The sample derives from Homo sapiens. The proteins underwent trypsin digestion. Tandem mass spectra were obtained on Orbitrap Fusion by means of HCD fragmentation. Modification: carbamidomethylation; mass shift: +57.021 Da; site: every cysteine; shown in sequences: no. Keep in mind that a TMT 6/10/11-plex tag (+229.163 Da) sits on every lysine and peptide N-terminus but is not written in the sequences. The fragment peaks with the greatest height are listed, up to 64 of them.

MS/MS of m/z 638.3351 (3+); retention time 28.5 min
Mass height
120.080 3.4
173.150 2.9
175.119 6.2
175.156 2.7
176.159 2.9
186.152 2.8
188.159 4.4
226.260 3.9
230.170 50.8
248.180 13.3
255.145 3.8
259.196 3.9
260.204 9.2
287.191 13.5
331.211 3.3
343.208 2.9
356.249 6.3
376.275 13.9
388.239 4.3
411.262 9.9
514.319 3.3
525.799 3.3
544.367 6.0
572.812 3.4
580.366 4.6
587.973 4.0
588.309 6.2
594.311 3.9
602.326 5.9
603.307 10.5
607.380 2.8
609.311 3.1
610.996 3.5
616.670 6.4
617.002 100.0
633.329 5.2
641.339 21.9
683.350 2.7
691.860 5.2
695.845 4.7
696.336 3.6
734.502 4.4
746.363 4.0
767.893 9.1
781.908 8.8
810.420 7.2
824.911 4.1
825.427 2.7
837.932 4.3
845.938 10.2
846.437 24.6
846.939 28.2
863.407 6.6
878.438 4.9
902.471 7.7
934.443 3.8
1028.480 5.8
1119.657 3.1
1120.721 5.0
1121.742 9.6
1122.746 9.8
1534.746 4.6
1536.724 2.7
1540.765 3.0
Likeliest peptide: GPM[Oxidation]TGSSGGDR[Dimethyl]GGFK [more likely than not, 80%]; alternatively GP[Oxidation]MTGSSGGDR[Dimethyl]GGFK [less likely, 5%]
Localization is not certain.
Protein match: TATA-binding protein-associated factor 2N (TAF15, Q92804); Location: 196-210; Organism: Homo sapiens; Measured neutral mass: 1911.983 Da
Peak assignments under the best match:
| m/z | ion |
|---|---|
| 376.275 | y1+ |
| 580.366 | y3+ |
| 411.262 | y5++ |
| 525.799 | y8++ |
| 641.339 | y11++ |
| 691.860 | y12++ |
| 287.191 | b1+ |
| 863.407 | b7+ |
| 695.845 | b13++ |
| 683.350 | y12-NH3++ |
| 1028.480 | b10-CH4SO+ |
| 259.196 | a1+ |
| 356.249 | a2+ |
| 617.002 | parent-CH4SO+++ |
| 120.080 | imm(F) |
| 230.170 | cleaved tag |